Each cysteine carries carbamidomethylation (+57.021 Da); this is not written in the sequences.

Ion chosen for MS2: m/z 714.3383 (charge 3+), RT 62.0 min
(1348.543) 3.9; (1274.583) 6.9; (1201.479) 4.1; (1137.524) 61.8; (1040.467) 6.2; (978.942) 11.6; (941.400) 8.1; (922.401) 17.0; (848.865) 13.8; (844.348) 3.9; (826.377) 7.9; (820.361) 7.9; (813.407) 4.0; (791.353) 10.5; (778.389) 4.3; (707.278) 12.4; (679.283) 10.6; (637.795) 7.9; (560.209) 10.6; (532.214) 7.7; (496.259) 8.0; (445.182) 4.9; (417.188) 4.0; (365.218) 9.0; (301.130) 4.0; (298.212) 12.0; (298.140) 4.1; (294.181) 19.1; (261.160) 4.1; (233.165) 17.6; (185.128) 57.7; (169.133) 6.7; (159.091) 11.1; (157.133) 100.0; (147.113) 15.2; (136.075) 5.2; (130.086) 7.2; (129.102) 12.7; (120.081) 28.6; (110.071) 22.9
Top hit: AILFDGSYHPVDSNEMAFK [99%]
PTMs: none
Molecular formula: C97H141N23O30S
Mass error: -0.2 ppm
Matched intensity: 83%
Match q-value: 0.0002
Measured neutral mass: 2139.993 Da
Residues the ladder does not order: A1-I2, G6-Y8, S13-E15
Annotation: 157.133 [a2], 1137.524 [y10], 185.128 [b2], 120.081 [imm(F)], 110.071 [imm(H)], 294.181 [y2], 233.165 [internal-LF-CO], 922.401 [y16^2+], 147.113 [y1], 848.865 [y15^2+], 129.102 [y1-H2O], 298.212 [b3], 978.942 [y17^2+], 791.353 [y14^2+], 365.218 [y3], 941.400 [y8], 496.259 [y4], 826.377 [y7], 637.795 [y11^2+], 130.086 [y1-NH3], 1274.583 [y11], 1040.467 [y9], 136.075 [imm(Y)], 445.182 [internal-GSYH], 261.160 [internal-LF], 301.130 [internal-YH]

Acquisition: The protein sample was treated with trypsin for digestion. MS instrument: Orbitrap Exploris 480 | fragmentation: HCD.